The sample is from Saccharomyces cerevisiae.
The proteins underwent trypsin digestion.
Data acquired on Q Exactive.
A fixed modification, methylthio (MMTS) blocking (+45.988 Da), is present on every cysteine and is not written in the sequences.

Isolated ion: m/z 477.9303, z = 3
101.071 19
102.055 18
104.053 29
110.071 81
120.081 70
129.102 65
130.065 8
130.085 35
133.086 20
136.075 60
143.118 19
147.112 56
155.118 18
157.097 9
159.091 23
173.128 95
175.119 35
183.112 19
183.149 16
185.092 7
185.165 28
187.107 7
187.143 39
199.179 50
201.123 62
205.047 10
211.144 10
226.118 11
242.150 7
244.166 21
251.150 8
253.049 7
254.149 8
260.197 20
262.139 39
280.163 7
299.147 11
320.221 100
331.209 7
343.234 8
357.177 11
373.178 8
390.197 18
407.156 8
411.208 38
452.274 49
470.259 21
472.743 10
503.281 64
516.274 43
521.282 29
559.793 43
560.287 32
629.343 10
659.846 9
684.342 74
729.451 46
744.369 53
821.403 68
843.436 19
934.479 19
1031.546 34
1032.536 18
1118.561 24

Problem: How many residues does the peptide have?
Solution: Length: 12 residues.

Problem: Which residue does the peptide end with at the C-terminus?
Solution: R (arginine).

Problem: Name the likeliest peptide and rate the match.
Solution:
1) LSISPLHYQAFR (firm)

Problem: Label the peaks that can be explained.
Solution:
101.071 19 Imm-Q
102.055 18 ?
104.053 29 ?
110.071 81 Imm-H
120.081 70 Imm-F
129.102 65 ?
130.065 8 ?
130.085 35 ?
133.086 20 ?
136.075 60 Imm-Y
143.118 19 ?
147.112 56 ?
155.118 18 ?
157.097 9 internal SP-CO
159.091 23 ?
173.128 95 a2
175.119 35 y1
183.112 19 b2-H2O
183.149 16 internal PL-CO
185.092 7 internal SP
185.165 28 ?
187.107 7 ?
187.143 39 ?
199.179 50 ?
201.123 62 b2
205.047 10 ?
211.144 10 internal PL
226.118 11 ?
242.150 7 ?
244.166 21 ?
251.150 8 internal LH
253.049 7 ?
254.149 8 ?
260.197 20 ?
262.139 39 ?
280.163 7 ?
299.147 11 ?
320.221 100 ?
331.209 7 ?
343.234 8 ?
357.177 11 ?
373.178 8 ?
390.197 18 ?
407.156 8 ?
411.208 38 y6++
452.274 49 ?
470.259 21 ?
472.743 10 ?
503.281 64 ?
516.274 43 y8++
521.282 29 y4
559.793 43 y9++
560.287 32 ?
629.343 10 b11++
659.846 9 y11++
684.342 74 y5
729.451 46 ?
744.369 53 ?
821.403 68 y6
843.436 19 ?
934.479 19 y7
1031.546 34 y8
1032.536 18 ?
1118.561 24 y9

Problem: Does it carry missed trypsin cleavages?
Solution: Zero missed sites.

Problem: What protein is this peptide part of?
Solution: Factor arrest protein 11 (FAR11, P53917), residues 454 to 465.

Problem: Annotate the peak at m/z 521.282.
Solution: m/z 521.282: y4, the last 4 residues (QAFR), charge 1+.

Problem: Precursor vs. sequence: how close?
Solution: Calculation gives m/z 477.9296, hence an error of +1.4 ppm.